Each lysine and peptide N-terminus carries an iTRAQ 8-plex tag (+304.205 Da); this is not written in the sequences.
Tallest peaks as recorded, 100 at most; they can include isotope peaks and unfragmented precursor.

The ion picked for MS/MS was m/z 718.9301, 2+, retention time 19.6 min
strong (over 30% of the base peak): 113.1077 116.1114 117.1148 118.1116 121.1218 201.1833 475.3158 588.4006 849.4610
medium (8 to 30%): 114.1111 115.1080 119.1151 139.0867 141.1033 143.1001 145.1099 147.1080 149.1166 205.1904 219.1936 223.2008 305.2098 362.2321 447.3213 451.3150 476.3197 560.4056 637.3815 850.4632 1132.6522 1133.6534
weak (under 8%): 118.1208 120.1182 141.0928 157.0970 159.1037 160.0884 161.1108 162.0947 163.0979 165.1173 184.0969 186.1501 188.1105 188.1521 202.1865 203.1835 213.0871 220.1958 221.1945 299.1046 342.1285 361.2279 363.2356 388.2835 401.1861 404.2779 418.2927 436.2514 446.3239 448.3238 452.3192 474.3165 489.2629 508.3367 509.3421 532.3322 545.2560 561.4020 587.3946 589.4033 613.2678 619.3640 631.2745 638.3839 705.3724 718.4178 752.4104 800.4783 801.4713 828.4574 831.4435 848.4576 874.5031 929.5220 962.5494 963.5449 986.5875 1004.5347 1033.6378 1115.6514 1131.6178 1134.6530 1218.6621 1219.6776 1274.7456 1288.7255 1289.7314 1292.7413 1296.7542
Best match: GLIPDEGK
Posterior probability: 99%
Source protein: NADH dehydrogenase [ubiquinone] 1 subunit C2 (A0A3Q1GPI8)
Protein positions: 2-9
Protein's organism: Acanthochromis polyacanthus
Stretches of unproven order: none
Ions assigned: 113.1077 is reporter, 114.1111 is reporter, 115.1080 is reporter, 116.1114 is reporter, 117.1148 is reporter, 118.1116 is reporter, 118.1208 is reporter, 119.1151 is reporter, 120.1182 is reporter, 121.1218 is reporter, 213.0871 is internal PD, 305.2098 is cleaved tag, 342.1285 is internal PDE, 362.2321 is b1, 363.2356 is b1 isotope, 447.3213 is a2, 448.3238 is a2 isotope, 451.3150 is y1, 452.3192 is y1 isotope, 475.3158 is b2, 476.3197 is b2 isotope, 508.3367 is y2, 509.3421 is y2 isotope, 560.4056 is a3, 588.4006 is b3, 589.4033 is b3 isotope, 619.3640 is y3-H2O, 637.3815 is y3, 638.3839 is y3 isotope, 752.4104 is y4, 800.4783 is b5, 831.4435 is y5-H2O, 849.4610 is y5, 850.4632 is y5 isotope, 929.5220 is b6, 962.5494 is y6, 963.5449 is y6 isotope

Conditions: The biological source of the sample is Acanthochromis polyacanthus. Conditions of this sample: material: whole brain; time: juvenile, 5 weeks old; extract: protein, tryptic peptides, SCX fractionated; mixed channels: control and elevated CO2 (short-term, long-term, inter-generational) for sensitive and tolerant parental phenotypes. Protein cleavage by trypsin. The peptides were measured on Q Exactive HF.